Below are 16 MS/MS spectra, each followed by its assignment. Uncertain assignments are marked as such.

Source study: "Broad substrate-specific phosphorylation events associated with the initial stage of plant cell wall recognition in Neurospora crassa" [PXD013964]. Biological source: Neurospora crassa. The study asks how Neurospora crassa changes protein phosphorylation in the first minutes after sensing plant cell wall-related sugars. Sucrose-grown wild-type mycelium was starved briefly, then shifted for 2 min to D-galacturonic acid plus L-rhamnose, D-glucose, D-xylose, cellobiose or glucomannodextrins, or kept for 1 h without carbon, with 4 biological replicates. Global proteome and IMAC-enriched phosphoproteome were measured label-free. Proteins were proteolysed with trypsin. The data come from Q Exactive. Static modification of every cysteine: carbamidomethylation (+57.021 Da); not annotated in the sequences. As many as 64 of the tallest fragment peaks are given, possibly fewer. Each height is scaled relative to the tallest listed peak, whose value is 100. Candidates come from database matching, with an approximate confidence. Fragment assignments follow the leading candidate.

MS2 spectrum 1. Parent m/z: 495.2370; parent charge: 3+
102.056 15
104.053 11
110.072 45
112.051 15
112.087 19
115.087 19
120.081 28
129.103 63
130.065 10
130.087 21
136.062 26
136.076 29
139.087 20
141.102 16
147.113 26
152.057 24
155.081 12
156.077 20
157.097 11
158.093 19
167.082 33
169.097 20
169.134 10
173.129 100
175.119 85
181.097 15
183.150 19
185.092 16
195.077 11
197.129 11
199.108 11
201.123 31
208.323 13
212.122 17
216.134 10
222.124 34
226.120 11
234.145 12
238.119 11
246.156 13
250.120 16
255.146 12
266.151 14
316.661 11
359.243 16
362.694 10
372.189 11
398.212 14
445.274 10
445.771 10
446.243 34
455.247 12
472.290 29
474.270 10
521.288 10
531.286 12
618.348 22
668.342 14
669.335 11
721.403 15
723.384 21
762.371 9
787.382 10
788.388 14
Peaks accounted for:
147.11 → y1+
234.15 → y2+
521.29 → y5+
618.35 → y6+
216.13 → b2+
129.10 → y1-H2O+
130.09 → y1-NH3+
787.38 → y8-NH3+
199.11 → b2-NH3+
372.19 → b4-H3PO4+
Interpretation: KSSS[Phospho]PLADPSSLSK, probability 0.60; or KSS[Phospho]SPLADPSSLSK, probability 0.20; or none of these, probability 0.20

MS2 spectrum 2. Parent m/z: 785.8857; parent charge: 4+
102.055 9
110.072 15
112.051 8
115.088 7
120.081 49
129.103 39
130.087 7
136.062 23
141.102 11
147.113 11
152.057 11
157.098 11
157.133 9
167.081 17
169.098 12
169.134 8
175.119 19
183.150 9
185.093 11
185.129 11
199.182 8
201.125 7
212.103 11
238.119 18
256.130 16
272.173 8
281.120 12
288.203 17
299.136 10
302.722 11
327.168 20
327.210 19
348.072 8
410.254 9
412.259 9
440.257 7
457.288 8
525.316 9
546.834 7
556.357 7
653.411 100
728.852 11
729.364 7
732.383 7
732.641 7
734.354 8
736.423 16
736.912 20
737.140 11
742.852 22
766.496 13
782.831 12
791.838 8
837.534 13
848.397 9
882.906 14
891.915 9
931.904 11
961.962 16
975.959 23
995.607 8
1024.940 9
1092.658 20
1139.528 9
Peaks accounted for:
147.11 → y1+
457.29 → y4+
556.36 → y5+
653.41 → y6+
327.21 → y6++
766.50 → y7+
837.53 → y8+
995.61 → y10+
1092.66 → y11+
546.83 → y11++
791.84 → b14++
1024.94 → b19++
129.10 → y1-H2O+
130.09 → y1-NH3+
440.26 → y4-NH3+
742.85 → b14-H3PO4++
782.83 → b14-H2O++
848.40 → b16-H3PO4++
891.92 → b17-H3PO4++
931.90 → b17-H2O++
975.96 → b19-H3PO4++
238.12 → internal SPA-H2O
256.13 → internal SPA
299.14 → internal PNS
327.17 → internal APSA
410.25 → internal PVGR
102.06 → immonium E
Interpretation: NS[Phospho]MRPATESREGSVPNSPAPSAALPVGRPK, probability 0.40; or NSMRPATES[Phospho]REGSVPNSPAPSAALPVGRPK, probability 0.15; or NSMRPAT[Phospho]ESREGSVPNSPAPSAALPVGRPK, probability 0.15; or NSMRPATESREGS[Phospho]VPNSPAPSAALPVGRPK, probability 0.15

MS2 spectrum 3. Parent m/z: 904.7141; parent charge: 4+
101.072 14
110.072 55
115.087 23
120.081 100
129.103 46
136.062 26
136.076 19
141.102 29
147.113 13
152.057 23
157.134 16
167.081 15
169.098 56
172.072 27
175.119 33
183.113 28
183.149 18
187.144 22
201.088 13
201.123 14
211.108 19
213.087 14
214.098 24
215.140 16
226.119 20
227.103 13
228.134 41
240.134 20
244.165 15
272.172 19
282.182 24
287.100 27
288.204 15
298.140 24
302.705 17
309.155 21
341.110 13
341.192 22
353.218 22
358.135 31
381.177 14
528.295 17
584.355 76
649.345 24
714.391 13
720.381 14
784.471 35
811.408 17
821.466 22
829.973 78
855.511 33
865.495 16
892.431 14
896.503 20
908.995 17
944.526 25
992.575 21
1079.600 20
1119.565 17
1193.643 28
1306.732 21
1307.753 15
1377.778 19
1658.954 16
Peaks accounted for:
147.11 → y1+
244.17 → y2+
584.36 → y5+
784.47 → y7+
855.51 → y8+
992.58 → y9+
1079.60 → y10+
1193.64 → y11+
1306.73 → y12+
1377.78 → y13+
1658.95 → y16+
829.97 → y16++
865.50 → y17++
909.00 → y18++
944.53 → y19++
228.13 → b2+
811.41 → b8+
129.10 → y1-H2O+
821.47 → y16-NH3++
211.11 → b2-NH3+
1119.57 → b11-H3PO4+
240.13 → internal APA
282.18 → internal PAL
287.10 → internal NGD
298.14 → internal PAE
341.19 → internal PSR
353.22 → internal APAL
358.14 → internal NGDA
101.07 → immonium Q
110.07 → immonium H
Interpretation: INGDAPSRPQT[Phospho]PAETLASAPALALNSHASLPSRPK, probability 0.85; or INGDAPS[Phospho]RPQTPAETLASAPALALNSHASLPSRPK, probability 0.05

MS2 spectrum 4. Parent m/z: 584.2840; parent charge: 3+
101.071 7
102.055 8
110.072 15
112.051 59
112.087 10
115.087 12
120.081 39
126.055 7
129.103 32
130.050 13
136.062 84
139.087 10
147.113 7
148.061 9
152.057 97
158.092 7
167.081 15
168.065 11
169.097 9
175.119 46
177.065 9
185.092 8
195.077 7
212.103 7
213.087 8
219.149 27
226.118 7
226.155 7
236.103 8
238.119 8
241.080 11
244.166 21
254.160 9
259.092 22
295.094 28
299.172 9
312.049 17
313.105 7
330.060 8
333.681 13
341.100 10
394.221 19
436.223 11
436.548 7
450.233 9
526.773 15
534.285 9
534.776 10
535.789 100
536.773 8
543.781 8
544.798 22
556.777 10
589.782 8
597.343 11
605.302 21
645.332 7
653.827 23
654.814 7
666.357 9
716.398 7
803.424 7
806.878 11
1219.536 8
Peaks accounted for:
147.11 → y1+
244.17 → y2+
597.34 → y6+
299.17 → y6++
716.40 → b8+
803.42 → b9+
129.10 → y1-H2O+
226.16 → y2-H2O+
666.36 → y7-H3PO4+
333.68 → y7-H3PO4++
101.07 → immonium Q
Interpretation: KSALGTSASPSS[Phospho]PAGQPK, probability 0.85; or none of these, probability 0.15

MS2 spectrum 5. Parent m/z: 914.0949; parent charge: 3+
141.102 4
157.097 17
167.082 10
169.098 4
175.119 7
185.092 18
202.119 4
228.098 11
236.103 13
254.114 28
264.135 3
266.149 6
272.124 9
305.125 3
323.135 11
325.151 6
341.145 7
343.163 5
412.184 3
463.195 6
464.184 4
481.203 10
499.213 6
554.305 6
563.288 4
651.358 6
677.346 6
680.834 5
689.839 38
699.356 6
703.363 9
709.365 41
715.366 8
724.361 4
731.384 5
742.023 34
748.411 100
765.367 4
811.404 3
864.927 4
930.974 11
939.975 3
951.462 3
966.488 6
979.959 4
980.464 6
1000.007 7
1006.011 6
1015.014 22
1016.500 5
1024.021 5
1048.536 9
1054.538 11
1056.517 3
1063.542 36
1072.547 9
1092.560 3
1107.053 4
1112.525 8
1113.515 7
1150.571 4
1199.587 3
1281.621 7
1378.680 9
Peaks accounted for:
175.12 → y1+
554.31 → y6+
651.36 → y7+
748.41 → y8+
979.96 → y21++
1112.53 → y24++
343.16 → b4+
731.38 → y8-NH3+
930.97 → y21-H3PO4++
966.49 → y22-H3PO4++
1015.01 → y23-H3PO4++
1063.54 → y24-H3PO4++
1107.05 → y25-H3PO4++
1150.57 → y26-H3PO4++
228.10 → b3-H2O+
325.15 → b4-H2O+
412.18 → b5-H2O+
499.21 → b6-H2O+
254.11 → internal SSP-H2O
266.15 → internal PPA
272.12 → internal SSP
980.46 → y21++ M+1
Interpretation: ASSPSSPPAGGSTGVSSARPSS[Phospho]PPPPGGAR, probability 0.55; or ASSPSSPPAGGSTGVSSARPS[Phospho]SPPPPGGAR, probability 0.15; or ASSPSSPPAGGSTGVS[Phospho]SARPSSPPPPGGAR, probability 0.05; or ASSPSSPPAGGSTGVSS[Phospho]ARPSSPPPPGGAR, probability 0.05; or none of these, probability 0.20

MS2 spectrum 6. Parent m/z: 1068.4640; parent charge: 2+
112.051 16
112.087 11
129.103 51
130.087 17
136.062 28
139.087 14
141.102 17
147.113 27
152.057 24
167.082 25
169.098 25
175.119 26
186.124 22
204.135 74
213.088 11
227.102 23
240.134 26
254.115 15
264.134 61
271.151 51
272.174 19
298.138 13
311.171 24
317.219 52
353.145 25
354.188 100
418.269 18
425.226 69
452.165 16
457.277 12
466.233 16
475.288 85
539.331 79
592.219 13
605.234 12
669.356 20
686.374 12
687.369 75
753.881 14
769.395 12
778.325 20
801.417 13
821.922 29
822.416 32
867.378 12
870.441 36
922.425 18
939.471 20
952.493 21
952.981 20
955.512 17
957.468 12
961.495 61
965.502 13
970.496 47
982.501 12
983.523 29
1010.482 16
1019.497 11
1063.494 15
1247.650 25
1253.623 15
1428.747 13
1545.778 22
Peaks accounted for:
147.11 → y1+
204.14 → y2+
317.22 → y3+
418.27 → y4+
475.29 → y5+
687.37 → y7+
801.42 → y8+
271.15 → b2+
452.17 → b3+
867.38 → b8+
129.10 → y1-H2O+
130.09 → y1-NH3+
186.12 → y2-H2O+
457.28 → y5-H2O+
669.36 → y7-H2O+
957.47 → y10-H3PO4+
1428.75 → y15-H3PO4+
354.19 → b3-H3PO4+
425.23 → b4-H3PO4+
592.22 → b5-H2O+
778.33 → b7-H2O+
769.40 → b8-H3PO4+
870.44 → b9-H3PO4+
983.52 → b10-H3PO4+
1063.49 → b10-H2O+
1019.50 → p-H3PO4++
213.09 → internal PD
112.09 → immonium R-NH3
Interpretation: RNT[Phospho]ASSVATLS[Phospho]SNPDGTLGK, probability 0.65; or RNT[Phospho]ASSVATLSS[Phospho]NPDGTLGK, probability 0.20; or none of these, probability 0.15

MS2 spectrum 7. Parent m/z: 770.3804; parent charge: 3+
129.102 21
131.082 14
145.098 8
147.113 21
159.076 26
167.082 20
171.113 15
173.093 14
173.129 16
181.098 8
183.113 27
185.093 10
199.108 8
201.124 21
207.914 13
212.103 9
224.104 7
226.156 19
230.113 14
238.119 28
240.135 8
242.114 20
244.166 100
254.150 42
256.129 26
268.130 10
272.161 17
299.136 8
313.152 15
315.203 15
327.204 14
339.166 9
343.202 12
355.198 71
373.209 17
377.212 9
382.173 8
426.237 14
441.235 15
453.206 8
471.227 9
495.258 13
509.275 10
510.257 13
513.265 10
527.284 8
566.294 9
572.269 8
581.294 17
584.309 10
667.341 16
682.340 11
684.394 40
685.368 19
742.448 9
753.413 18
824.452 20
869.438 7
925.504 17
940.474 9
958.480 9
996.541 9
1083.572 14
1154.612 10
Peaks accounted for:
147.11 → y1+
244.17 → y2+
373.21 → y3+
684.39 → y6+
201.12 → b2+
272.16 → b3+
343.20 → b4+
958.48 → b11+
129.10 → y1-H2O+
226.16 → y2-H2O+
355.20 → y3-H2O+
753.41 → y7-H3PO4+
377.21 → y7-H3PO4++
824.45 → y8-H3PO4+
453.21 → y8-NH3++
925.50 → y9-H3PO4+
996.54 → y10-H3PO4+
1083.57 → y11-H3PO4+
1154.61 → y12-H3PO4+
183.11 → b2-H2O+
254.15 → b3-H2O+
513.27 → b6-H2O+
584.31 → b7-H2O+
869.44 → b10-H2O+
173.13 → a2+
315.20 → a4+
131.08 → internal SA-CO
145.10 → internal TA-CO
159.08 → internal SA
167.08 → internal PS-H2O
171.11 → internal AV
173.09 → internal TA
181.10 → internal TP-H2O
185.09 → internal PS
199.11 → internal TP
212.10 → internal SAA-H2O
230.11 → internal SAA
238.12 → internal PSA-H2O
256.13 → internal PSA
426.24 → internal PSAVA
441.24 → internal PTLE
Interpretation: LSAASTATPSAVASATAS[Phospho]PTLEPK, probability 0.99

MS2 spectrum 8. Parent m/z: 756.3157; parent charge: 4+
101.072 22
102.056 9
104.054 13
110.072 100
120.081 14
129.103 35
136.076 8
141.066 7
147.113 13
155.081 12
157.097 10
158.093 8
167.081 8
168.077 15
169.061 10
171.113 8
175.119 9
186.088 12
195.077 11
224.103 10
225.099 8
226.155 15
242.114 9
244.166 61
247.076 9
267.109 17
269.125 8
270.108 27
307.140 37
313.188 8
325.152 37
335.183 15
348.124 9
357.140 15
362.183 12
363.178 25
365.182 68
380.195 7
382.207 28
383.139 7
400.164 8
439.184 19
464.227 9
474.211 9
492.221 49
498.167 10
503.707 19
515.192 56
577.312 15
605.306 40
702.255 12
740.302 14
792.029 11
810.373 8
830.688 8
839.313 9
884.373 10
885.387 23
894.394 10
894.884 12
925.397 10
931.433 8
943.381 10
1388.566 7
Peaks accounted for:
147.11 → y1+
244.17 → y2+
884.37 → y8+
943.38 → y17++
830.69 → y23+++
186.09 → b2+
129.10 → y1-H2O+
226.16 → y2-H2O+
313.19 → y3-H3PO4+
157.10 → y3-H3PO4++
894.39 → y17-H3PO4++
168.08 → b2-H2O+
169.06 → b2-NH3+
269.13 → b3-H2O+
270.11 → b3-NH3+
400.16 → b4-H2O+
515.19 → b5-H2O+
740.30 → b8-H2O+
439.18 → b9-H2O++
503.71 → b10-H2O++
101.07 → a1+
158.09 → a2+
155.08 → internal PG
224.10 → internal PGS-H2O
242.11 → internal PGS
247.08 → internal MD
267.11 → internal HE
348.12 → internal TMD
357.14 → internal PGSD
362.18 → internal HEL-H2O
363.18 → internal PGAH
380.20 → internal HEL
492.22 → internal PGAHE
605.31 → internal PGAHEL
102.06 → immonium E
104.05 → immonium M
110.07 → immonium H
136.08 → immonium Y
Interpretation: QGTMDPGAHELPGSDTEDHYSDAISS[Phospho]PK, probability 0.80; or none of these, probability 0.20

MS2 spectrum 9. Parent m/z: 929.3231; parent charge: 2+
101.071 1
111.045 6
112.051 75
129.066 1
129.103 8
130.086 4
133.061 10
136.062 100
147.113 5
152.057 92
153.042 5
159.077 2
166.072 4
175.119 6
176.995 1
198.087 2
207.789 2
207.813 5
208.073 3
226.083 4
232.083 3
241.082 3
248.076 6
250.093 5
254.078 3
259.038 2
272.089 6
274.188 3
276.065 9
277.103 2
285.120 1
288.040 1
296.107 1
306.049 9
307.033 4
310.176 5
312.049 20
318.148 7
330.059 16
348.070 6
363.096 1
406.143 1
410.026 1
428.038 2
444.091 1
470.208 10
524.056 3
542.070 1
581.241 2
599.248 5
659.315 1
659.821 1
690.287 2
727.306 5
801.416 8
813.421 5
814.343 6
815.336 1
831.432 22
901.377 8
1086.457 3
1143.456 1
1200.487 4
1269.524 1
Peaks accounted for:
147.11 → y1+
310.18 → y2+
470.21 → y3+
599.25 → y4+
727.31 → y6+
814.34 → y7+
901.38 → y8+
1086.46 → y10+
1143.46 → y11+
1200.49 → y12+
276.07 → b2+
363.10 → b3+
129.10 → y1-H2O+
130.09 → y1-NH3+
581.24 → y4-H2O+
1269.52 → y13-H3PO4+
101.07 → immonium Q
Interpretation: DCSQS[Phospho]GGGQSSGAECYK, probability 0.90

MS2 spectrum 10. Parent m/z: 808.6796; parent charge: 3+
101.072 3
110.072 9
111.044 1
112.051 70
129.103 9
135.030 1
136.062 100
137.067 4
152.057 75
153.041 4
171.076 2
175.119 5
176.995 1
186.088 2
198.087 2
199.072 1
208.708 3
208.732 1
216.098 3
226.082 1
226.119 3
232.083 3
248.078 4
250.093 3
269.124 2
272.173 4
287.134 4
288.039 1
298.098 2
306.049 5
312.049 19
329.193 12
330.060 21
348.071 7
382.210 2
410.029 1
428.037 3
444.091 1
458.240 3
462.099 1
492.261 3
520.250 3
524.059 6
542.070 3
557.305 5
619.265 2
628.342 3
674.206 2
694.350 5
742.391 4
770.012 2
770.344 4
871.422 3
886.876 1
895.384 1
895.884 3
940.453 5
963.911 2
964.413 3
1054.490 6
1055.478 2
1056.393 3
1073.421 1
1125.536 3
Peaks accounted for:
175.12 → y1+
272.17 → y2+
329.19 → y3+
458.24 → y4+
557.31 → y5+
628.34 → y6+
742.39 → y7+
871.42 → y8+
216.10 → b2+
287.13 → b3+
1073.42 → b9+
940.45 → y9-H3PO4+
1054.49 → y10-H3PO4+
1125.54 → y11-H3PO4+
895.38 → y16-H3PO4++
963.91 → y17-H3PO4++
198.09 → b2-H2O+
199.07 → b2-NH3+
269.12 → b3-H2O+
382.21 → b4-H2O+
520.25 → b5-NH3+
1056.39 → b9-NH3+
101.07 → a1+
110.07 → immonium H
964.41 → y17-H3PO4++ M+1
Interpretation: QSALHCTCDKANS[Phospho]ENAVEGPR, probability 0.90

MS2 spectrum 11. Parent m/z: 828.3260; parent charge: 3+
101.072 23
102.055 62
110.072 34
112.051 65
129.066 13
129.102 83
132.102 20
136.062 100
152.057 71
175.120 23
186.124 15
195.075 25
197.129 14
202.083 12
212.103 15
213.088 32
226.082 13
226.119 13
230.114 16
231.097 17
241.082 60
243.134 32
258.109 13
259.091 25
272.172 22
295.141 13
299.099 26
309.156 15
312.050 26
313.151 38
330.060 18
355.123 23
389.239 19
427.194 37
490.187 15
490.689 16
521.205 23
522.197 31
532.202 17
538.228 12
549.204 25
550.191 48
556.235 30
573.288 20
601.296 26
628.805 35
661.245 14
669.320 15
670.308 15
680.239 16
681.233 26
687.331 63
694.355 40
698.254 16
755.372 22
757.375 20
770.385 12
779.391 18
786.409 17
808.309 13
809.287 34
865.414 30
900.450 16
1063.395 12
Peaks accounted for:
132.10 → y1+
389.24 → y3+
258.11 → b2+
698.25 → b6+
243.13 → y2-H2O+
573.29 → y5-H3PO4+
687.33 → y6-H3PO4+
786.41 → y7-H3PO4+
900.45 → y8-H3PO4+
241.08 → b2-NH3+
355.12 → b3-H2O+
549.20 → b5-H2O+
550.19 → b5-NH3+
680.24 → b6-H2O+
681.23 → b6-NH3+
808.31 → b7-H2O+
809.29 → b7-NH3+
490.19 → b9-H2O++
490.69 → b9-NH3++
101.07 → a1+
230.11 → a2+
102.06 → immonium E
110.07 → immonium H
Interpretation: QEDGHMQNGTEEENVNS[Phospho]DKEL, probability 0.90

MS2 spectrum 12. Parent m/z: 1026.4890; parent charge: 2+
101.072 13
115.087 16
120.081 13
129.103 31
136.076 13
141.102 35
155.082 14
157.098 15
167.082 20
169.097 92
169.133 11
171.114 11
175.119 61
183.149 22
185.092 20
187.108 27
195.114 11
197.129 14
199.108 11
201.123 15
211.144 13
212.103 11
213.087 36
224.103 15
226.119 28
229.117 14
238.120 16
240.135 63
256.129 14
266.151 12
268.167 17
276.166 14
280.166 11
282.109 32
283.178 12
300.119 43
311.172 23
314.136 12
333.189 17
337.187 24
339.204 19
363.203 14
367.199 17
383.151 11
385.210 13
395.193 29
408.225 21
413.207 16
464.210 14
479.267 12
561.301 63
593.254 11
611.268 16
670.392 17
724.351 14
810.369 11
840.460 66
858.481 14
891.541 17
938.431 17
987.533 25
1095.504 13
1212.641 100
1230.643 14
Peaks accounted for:
175.12 → y1+
276.17 → y2+
363.20 → y3+
561.30 → y5+
938.43 → y8+
229.12 → b2+
840.46 → y8-H3PO4+
987.53 → y9-H3PO4+
1212.64 → y12-H3PO4+
611.27 → b6-H2O+
724.35 → b7-H2O+
201.12 → a2+
226.12 → internal PGA
268.17 → internal LPG
282.11 → internal PDS-H2O
300.12 → internal PDS
314.14 → internal DTP
339.20 → internal LPGA
120.08 → immonium F
Interpretation: LDTPDSLPGAFPIS[Phospho]PTSTR, probability 0.90

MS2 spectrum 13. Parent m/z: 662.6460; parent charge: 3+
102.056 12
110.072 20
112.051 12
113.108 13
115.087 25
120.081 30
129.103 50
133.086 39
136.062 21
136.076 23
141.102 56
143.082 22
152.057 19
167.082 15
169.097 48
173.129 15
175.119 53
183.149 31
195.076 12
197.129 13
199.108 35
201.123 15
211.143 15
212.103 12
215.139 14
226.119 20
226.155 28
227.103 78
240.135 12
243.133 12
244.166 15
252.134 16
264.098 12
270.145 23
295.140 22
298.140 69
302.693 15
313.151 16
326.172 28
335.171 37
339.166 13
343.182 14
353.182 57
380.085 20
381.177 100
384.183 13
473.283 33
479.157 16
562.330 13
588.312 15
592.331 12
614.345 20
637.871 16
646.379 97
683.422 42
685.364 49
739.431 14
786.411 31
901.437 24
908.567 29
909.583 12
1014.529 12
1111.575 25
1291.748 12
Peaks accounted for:
175.12 → y1+
473.28 → y4+
588.31 → y5+
685.36 → y6+
343.18 → y6++
786.41 → y7+
901.44 → y8+
1014.53 → y9+
1111.58 → y10+
380.09 → b3+
479.16 → b4+
195.08 → b2-H3PO4+
381.18 → b4-H3PO4+
298.14 → internal PEA
326.17 → internal VPE
102.06 → immonium E
Interpretation: [Gln->pyro-Glu]-QT[Phospho]SVVPEAPLDTPDNALR, probability 0.55; or [Gln->pyro-Glu]-QTS[Phospho]VVPEAPLDTPDNALR, probability 0.45

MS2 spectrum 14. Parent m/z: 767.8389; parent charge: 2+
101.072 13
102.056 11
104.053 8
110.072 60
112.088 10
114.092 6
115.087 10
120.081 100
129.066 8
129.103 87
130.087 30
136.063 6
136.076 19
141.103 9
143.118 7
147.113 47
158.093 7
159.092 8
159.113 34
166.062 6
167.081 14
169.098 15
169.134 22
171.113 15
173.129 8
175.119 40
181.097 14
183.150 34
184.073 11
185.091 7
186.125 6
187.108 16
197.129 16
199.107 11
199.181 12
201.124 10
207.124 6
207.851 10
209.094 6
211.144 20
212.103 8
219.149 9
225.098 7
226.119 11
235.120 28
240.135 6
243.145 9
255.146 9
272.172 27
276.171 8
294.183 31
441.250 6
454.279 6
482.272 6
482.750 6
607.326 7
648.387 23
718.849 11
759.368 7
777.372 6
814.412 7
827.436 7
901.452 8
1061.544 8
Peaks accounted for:
147.11 → y1+
294.18 → y2+
441.25 → y3+
814.41 → y7+
901.45 → y8+
243.15 → b2+
129.10 → y1-H2O+
130.09 → y1-NH3+
276.17 → y2-H2O+
226.12 → b2-NH3+
718.85 → p-H3PO4++
110.07 → immonium H
120.08 → immonium F
Interpretation: KNSS[Phospho]HSATNSFFK, probability 0.50; or KNS[Phospho]SHSATNSFFK, probability 0.40; or KNSSHS[Phospho]ATNSFFK, probability 0.10

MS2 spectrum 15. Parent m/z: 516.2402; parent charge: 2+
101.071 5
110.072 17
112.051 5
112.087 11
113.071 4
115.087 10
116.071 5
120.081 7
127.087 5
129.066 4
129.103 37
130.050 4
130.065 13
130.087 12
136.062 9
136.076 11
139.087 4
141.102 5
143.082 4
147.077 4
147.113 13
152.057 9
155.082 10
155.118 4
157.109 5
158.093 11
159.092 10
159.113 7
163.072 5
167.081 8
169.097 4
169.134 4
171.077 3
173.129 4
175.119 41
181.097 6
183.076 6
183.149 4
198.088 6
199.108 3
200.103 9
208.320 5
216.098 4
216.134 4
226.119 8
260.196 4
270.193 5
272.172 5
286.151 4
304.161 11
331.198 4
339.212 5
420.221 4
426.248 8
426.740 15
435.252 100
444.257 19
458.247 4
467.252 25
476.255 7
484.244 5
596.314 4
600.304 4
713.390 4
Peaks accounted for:
175.12 → y1+
270.19 → b2+
157.11 → y1-H2O+
158.09 → y1-NH3+
339.21 → b3-H3PO4+
467.25 → p-H3PO4++
112.09 → immonium R-NH3
Interpretation: RLS[Phospho]M[Oxidation]SSVR, probability 0.50; or RLSM[Oxidation]S[Phospho]SVR, probability 0.25; or RLSM[Oxidation]SS[Phospho]VR, probability 0.15

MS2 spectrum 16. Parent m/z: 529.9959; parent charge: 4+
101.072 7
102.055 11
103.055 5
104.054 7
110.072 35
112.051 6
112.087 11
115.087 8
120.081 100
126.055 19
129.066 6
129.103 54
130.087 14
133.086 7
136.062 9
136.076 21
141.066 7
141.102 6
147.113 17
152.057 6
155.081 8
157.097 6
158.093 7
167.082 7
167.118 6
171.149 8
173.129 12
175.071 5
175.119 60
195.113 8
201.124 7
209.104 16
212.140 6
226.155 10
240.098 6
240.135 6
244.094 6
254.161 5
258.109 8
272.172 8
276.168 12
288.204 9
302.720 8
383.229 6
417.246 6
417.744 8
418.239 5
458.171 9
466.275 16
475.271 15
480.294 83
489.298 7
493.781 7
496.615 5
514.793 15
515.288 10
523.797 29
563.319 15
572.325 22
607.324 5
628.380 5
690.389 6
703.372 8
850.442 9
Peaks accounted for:
175.12 → y1+
383.23 → y6++
475.27 → y8++
523.80 → y9++
572.33 → y10++
175.07 → b2+
158.09 → y1-NH3+
417.74 → y7-H2O++
514.79 → y9-H2O++
515.29 → y9-NH3++
563.32 → y10-H2O++
258.11 → b3-H3PO4+
244.09 → internal GAD
104.05 → immonium M
110.07 → immonium H
112.09 → immonium R-NH3
120.08 → immonium F
Interpretation: SST[Phospho]MGADFPPPPSPHSLRR, probability 0.60; or SS[Phospho]TMGADFPPPPSPHSLRR, probability 0.15; or S[Phospho]STMGADFPPPPSPHSLRR, probability 0.15